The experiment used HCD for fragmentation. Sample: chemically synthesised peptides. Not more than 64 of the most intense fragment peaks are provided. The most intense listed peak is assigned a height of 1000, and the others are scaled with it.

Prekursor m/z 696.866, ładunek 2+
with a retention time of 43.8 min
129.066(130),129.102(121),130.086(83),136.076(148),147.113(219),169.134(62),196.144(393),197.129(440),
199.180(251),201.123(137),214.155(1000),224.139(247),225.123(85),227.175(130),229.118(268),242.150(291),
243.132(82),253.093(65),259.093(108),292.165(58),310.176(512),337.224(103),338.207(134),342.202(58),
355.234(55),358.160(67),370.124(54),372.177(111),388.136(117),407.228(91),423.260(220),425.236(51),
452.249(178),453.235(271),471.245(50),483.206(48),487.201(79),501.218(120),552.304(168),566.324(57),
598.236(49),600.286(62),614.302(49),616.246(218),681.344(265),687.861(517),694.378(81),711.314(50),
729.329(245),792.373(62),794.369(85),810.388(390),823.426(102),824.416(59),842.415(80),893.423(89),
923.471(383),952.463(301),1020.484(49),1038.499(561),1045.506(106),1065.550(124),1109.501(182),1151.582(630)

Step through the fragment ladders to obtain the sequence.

The precursor has m/z 696.866 and charge 2+, which gives a neutral mass of 1391.717 Da.

Stepping through the y ions from the C-terminus, beginning from water plus a proton (19.018):
y1 147.113: +128.095 = K
y2 310.176: +163.063 = Y
y3 423.260: +113.084 = L/I
y4 552.304: +129.044 = E
y5 681.344: +129.040 = E
y6 810.388: +129.044 = E
y7 923.471: +113.083 = L/I
y8 1038.499: +115.028 = D
y9 1151.582: +113.083 = L/I
From the last y ion to the whole peptide (MH+): 241.14 = a gap, perhaps L/I + Q

b series, read from the N-terminus, beginning at a proton (1.007):
b2 242.150: +241.143 = a gap, perhaps L/I + Q
b3 355.234: +113.084 = L/I

So far the sequence reads [gap 241.143]LDLEEELYK, with masses in place of the unread parts. L stands for leucine or isoleucine, which have the same mass.

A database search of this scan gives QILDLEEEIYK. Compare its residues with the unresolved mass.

QI accounts for the 241.143 gap (calc. 241.143).
The peptide's calculated mass is 1391.718 Da.

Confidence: confident
Identified fragments: {"a(2)": 214.155, "y(9)": 1151.582, "y(8)": 1038.499, "prec-H2O++": 687.861, "y(2)": 310.176, "y(6)": 810.388, "y(7)": 923.471, "b(8)-H2O": 952.463, "b(2)": 242.150, "b(4)-NH3": 453.235, "internal LD": 229.118, "y(5)": 681.344, "internal IL-CO": 199.180, "b(2)-H2O": 224.139, "y(3)": 423.260, "y(1)": 147.113, "b(4)-H2O": 452.249, "y(4)": 552.304, "imm Y": 136.076, "internal LD-CO": 201.123, "b(3)-NH3": 338.207, "internal IL": 227.175, "b(9)-H2O": 1065.550, "y(1)-H2O": 129.102, "internal LEEE": 501.218, "internal EEE": 388.136, "internal LEE": 372.177, "internal EE": 259.093, "b(3)-H2O": 337.224, "b(7)-H2O": 823.426, "b(2)-NH3": 225.123, "y(1)-NH3": 130.086, "internal LE": 243.132, "b(6)-H2O": 694.378, "internal DLEE": 487.201, "internal DLE": 358.160, "y(6)-H2O": 792.373, "y(2)-H2O": 292.165, "internal ILD": 342.202, "b(5)-NH3": 566.324, "b(3)": 355.234, "internal EEE-H2O": 370.124, "internal LDLE": 471.245, "y(8)-H2O": 1020.484}